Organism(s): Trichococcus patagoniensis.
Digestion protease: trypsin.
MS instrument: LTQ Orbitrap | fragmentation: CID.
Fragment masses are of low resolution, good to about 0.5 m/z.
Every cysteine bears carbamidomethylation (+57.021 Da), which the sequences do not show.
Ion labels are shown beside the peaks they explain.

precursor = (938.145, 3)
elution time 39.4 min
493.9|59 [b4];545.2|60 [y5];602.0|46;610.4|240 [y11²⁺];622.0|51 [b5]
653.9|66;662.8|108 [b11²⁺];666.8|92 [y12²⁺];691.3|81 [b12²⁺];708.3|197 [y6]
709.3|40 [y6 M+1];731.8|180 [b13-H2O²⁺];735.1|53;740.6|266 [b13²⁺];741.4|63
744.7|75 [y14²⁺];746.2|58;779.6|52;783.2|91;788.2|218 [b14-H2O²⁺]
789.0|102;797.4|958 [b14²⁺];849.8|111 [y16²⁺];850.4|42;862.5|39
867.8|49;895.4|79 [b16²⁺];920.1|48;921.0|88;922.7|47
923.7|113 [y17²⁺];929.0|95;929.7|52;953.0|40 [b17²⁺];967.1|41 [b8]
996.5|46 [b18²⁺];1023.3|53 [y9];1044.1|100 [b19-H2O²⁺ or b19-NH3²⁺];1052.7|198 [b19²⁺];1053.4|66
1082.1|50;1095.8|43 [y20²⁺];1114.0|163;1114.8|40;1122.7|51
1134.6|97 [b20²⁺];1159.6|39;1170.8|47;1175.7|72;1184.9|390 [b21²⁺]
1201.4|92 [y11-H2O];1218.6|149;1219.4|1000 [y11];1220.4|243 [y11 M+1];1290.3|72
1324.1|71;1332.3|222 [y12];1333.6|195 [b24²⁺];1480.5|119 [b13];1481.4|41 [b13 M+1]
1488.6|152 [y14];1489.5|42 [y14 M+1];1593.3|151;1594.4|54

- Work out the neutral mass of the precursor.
  A neutral mass of 2811.413 Da follows from (m/z − 1.00728) × 3.

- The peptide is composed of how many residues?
  Peptide length = 25 residues.

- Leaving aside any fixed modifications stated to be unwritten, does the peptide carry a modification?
  Yes. Modification entry: oxidation on M9.

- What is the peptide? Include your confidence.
  SEYNKTEDM(ox)PIGVLPVDSIYTPISK, probability 99%

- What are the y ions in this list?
  y5, y6, y9, y11, y12, y14, y16, y17 and y20.